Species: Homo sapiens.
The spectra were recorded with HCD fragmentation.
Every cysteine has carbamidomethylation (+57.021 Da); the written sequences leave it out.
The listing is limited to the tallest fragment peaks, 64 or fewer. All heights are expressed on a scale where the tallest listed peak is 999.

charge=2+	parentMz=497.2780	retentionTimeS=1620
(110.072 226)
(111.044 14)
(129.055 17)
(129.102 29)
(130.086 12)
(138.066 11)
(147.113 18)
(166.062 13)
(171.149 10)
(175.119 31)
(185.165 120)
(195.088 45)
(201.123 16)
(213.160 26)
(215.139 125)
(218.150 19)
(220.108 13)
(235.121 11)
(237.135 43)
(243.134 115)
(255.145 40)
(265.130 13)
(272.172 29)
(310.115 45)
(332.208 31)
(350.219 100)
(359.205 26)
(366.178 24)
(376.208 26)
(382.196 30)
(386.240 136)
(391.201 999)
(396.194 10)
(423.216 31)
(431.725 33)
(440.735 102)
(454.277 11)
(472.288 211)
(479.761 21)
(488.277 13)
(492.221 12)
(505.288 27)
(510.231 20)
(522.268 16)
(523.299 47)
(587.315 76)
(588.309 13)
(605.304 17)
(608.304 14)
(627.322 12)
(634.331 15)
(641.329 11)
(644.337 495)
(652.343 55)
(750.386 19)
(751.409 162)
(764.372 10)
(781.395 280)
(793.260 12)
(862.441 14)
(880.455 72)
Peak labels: y1+ +R 175.119 | y2+ +P 272.172 | y3+ +S 359.205 | y4+ +L 472.288 | y5+ +D 587.315 | y6+ +G 644.337 | y7+ +H 781.395 | y7++ 391.201 | y8++ +V 440.735 | b2+ +IV 213.160 | b3+ +H 350.219 | b5+ +GD 522.268 | y2-NH3+ 255.145 | y4-H2O+ 454.277 | y7-NH3+ 764.372 | y7-H2O++ 382.196 | b3-H2O+ 332.208 | a2+ 185.165 | p-H2O++ 488.277 | int HG 195.088 | int LS 201.123 | int VH 237.135 | int HGD 310.115 | Imm-H 110.072
ID: IVHGDLSPR 0.99
Modified residues: none
Formula: C43H72N14O13
Calculated monoisotopic mass: 992.5403 Da
Explained intensity: 71%
Species: Homo sapiens
Neutral mass: 992.541 Da
Order not fixed by the main ion series: none